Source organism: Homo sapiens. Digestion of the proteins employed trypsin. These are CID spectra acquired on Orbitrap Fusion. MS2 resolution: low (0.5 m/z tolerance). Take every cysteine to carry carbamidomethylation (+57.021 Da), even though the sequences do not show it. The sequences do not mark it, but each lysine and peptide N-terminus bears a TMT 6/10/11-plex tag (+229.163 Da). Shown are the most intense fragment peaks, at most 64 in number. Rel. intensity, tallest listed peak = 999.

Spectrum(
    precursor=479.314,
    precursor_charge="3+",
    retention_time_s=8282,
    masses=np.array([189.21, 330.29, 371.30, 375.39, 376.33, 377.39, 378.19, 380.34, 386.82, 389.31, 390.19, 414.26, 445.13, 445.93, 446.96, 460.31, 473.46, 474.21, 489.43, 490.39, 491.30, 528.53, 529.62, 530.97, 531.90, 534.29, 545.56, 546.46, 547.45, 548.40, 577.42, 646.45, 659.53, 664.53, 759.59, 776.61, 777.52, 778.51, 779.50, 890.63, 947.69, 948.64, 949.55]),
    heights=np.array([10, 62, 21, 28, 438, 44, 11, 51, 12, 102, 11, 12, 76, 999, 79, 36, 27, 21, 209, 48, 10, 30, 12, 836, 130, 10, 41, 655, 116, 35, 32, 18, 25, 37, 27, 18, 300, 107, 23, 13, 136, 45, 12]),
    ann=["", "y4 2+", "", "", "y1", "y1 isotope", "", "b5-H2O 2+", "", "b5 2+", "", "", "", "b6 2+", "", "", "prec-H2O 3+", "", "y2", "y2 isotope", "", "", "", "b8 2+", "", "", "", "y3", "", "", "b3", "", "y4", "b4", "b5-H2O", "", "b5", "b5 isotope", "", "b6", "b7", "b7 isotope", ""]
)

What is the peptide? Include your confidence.
IAYSLLGLK
Match confidence: confident, 99%